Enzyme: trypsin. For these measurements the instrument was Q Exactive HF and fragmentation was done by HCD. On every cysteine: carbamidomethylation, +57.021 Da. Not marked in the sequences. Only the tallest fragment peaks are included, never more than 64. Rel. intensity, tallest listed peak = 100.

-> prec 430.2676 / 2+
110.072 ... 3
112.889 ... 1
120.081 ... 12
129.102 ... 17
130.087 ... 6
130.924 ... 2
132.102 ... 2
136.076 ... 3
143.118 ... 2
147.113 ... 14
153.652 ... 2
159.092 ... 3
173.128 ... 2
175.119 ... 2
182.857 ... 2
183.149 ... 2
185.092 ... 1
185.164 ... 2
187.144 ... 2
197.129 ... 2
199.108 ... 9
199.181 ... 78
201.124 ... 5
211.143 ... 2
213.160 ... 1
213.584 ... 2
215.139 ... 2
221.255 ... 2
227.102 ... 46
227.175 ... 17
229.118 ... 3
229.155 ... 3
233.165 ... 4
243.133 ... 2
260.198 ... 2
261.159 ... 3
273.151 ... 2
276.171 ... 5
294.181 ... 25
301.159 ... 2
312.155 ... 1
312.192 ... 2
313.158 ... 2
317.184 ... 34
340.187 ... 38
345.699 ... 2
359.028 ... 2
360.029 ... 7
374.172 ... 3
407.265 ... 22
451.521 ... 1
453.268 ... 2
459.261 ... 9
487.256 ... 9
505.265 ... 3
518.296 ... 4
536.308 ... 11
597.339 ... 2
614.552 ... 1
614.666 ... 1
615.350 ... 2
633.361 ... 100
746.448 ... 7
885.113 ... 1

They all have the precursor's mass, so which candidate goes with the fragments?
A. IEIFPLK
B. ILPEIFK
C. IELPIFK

Option B.

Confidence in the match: almost certain, 99%
Assignments: 120.081 Imm-F, 129.102 y1-H2O, 130.087 y1-NH3, 147.113 y1, 183.149 internal LP-CO, 199.108 internal PE-CO, 199.181 a2, 211.143 internal LP, 215.139 internal EI-CO, 227.102 internal PE, 227.175 b2, 233.165 internal IF-CO, 243.133 internal EI, 261.159 internal IF, 276.171 y2-H2O, 294.181 y2, 317.184 y5^2+, 340.187 internal LPE, 407.265 y3, 453.268 b4, 487.256 internal PEIF, 518.296 y4-H2O, 536.308 y4, 615.350 y5-H2O, 633.361 y5, 746.448 y6